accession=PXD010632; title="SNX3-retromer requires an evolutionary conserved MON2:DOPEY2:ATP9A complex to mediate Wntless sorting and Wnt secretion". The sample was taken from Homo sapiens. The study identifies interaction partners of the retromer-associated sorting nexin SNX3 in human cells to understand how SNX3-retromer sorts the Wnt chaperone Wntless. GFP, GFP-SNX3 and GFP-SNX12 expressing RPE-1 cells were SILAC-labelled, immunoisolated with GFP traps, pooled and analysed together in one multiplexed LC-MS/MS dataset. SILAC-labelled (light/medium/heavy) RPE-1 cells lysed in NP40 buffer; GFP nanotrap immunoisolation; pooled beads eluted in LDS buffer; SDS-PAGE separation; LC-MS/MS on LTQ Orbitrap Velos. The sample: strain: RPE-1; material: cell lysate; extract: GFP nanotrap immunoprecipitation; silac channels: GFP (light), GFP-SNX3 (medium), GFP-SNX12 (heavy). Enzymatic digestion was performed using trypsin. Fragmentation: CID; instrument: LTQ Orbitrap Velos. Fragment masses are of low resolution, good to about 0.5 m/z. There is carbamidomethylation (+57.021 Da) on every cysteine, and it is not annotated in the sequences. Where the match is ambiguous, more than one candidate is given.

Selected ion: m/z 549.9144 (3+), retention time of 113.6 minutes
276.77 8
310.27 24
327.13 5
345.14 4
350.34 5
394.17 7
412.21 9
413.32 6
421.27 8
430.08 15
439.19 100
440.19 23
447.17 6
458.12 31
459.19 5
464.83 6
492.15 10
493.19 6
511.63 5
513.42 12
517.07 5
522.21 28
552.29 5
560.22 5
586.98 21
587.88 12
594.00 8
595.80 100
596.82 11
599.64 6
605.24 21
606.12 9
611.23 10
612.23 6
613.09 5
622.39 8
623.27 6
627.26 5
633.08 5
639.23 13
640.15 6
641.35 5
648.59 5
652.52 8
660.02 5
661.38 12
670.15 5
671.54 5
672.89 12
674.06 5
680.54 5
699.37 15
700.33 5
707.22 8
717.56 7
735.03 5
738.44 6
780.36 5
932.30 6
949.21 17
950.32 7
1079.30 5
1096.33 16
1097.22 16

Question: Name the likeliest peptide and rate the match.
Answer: GDDGIFDDNFIEER[Label:13C(6)] (99%)

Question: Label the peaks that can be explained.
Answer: 276.77 is y4(2+); 310.27 is y2; 327.13 is b4-18; 345.14 is b4; 421.27 is y3-18; 439.19 is y3; 458.12 is b5; 459.19 is b5 M+1; 464.83 is y7(2+); 513.42 is y8-18(2+); 522.21 is y8(2+); 552.29 is y4; 586.98 is y9-18(2+); 595.80 is y9(2+); 605.24 is b6; 606.12 is b6 M+1; 652.52 is y10(2+); 699.37 is y5; 700.33 is y5 M+1; 738.44 is y12(2+); 932.30 is b9-17; 949.21 is b9; 950.32 is b9 M+1; 1096.33 is b10

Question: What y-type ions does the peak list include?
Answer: y2, y3, y4, y5, y7, y8, y9, y10 and y12.

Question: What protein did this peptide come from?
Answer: Sorting nexin-3 (SNX3, O60493), residues 105 to 118.

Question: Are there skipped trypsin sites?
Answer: No missed sites.

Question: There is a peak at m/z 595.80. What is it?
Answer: m/z 595.80: y9(2+), the last 9 residues (FDDNFIEER), charge 2+.